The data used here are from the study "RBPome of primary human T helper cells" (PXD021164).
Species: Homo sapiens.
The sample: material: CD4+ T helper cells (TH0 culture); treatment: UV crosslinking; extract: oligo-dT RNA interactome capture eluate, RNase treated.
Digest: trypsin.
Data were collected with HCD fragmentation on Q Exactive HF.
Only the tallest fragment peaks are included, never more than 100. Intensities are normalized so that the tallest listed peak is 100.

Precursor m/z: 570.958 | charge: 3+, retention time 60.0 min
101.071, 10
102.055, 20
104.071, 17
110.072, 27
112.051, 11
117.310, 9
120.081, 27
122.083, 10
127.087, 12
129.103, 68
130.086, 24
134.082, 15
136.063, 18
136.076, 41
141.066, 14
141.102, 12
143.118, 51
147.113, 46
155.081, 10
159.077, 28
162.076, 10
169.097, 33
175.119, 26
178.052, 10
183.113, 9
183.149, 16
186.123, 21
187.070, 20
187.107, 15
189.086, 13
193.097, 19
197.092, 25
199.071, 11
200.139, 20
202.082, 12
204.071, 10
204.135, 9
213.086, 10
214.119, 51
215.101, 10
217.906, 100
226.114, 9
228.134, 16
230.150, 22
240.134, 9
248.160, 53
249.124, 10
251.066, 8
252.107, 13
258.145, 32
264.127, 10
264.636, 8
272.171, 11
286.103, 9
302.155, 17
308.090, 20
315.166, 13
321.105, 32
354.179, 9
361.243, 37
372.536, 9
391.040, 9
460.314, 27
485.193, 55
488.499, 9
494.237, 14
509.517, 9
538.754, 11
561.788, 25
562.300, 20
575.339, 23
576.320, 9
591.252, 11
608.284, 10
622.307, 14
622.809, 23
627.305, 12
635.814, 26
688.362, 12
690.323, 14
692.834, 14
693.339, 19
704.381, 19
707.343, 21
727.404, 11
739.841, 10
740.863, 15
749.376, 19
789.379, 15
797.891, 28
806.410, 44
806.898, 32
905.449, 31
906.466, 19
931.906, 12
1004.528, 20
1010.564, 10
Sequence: VNLNHEVSNEDVLTK
Chance of being right: 99%
Modifications: none
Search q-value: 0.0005
Observed mass: 1709.852 Da
Order not fixed by the main ion series: V1-N2, H5-E6, S8-N9
Explained peaks:
ion	m/z
immonium E	102.055
immonium H	110.072
y(1)-H2O	129.103
y(1)-NH3	130.086
y(1)	147.113
a(2)	186.123
b(2)-NH3	197.092
b(2)	214.119
y(2)-H2O	230.150
y(2)	248.160
b(6)++	354.179
y(3)	361.243
y(4)	460.314
int. LNHE	494.237
y(5)	575.339
y(11)-NH3++	627.305
y(11)++	635.814
b(6)-NH3	690.323
y(12)++	692.834
y(12)++ iso1	693.339
y(6)	704.381
b(6)	707.343
y(13)-NH3++	740.863
y(13)++	749.376
b(7)-NH3	789.379
y(14)-NH3++	797.891
b(7)	806.410
y(8)	905.449
y(9)	1004.528